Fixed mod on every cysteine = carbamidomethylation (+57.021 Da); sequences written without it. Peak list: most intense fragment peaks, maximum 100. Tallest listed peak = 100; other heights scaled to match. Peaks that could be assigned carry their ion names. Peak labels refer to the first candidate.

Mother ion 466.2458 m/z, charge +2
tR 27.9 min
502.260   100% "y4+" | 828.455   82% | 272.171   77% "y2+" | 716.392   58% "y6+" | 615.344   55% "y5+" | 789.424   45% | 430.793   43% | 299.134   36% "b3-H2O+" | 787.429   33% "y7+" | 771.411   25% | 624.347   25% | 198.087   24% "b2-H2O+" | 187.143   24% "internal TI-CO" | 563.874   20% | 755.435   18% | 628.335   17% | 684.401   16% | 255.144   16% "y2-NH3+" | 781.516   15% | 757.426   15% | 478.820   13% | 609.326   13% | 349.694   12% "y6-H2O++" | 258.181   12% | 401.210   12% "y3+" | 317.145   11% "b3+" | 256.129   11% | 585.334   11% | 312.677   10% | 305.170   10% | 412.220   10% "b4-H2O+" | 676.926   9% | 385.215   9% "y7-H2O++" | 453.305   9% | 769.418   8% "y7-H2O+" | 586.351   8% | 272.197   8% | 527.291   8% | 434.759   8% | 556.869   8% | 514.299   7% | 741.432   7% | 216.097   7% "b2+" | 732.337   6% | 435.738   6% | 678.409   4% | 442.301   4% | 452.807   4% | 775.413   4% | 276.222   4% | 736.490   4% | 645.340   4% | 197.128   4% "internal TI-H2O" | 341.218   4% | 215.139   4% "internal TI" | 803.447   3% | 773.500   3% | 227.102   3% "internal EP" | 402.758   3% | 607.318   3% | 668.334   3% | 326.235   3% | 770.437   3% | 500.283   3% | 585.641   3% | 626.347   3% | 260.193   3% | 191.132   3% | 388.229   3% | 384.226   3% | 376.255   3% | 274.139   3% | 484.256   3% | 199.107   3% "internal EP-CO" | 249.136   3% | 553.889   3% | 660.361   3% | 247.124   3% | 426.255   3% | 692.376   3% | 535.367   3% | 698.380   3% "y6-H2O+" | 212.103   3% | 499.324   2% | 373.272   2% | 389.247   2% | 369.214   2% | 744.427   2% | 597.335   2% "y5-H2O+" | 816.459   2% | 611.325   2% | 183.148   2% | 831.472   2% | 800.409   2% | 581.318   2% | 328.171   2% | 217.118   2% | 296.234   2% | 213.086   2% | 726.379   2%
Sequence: (carb)-TATITEPR
Posterior probability: 0.99
Molecular formula: C38H66N12O15
Theoretical neutral mass: 930.4771 Da
Mass error: -0.0 ppm
Protein match: 116 kDa U5 small nuclear ribonucleoprotein component (EFTUD2, Q15029)
Residues: 562-569

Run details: Organism of origin: Homo sapiens. BT-474 cell lysates digested; full proteome fractionated by hydrophilic strong anion exchange (24 fractions) and phosphopeptides enriched and fractionated (4 fractions); LC-MS/MS on a Q Exactive. Recorded for this sample: strain: BT-474; material: cultured breast cancer cells; extract: full proteome, hydrophilic strong anion exchange fractionation; fraction: 4. Digestion: trypsin. Precursors were fragmented using HCD.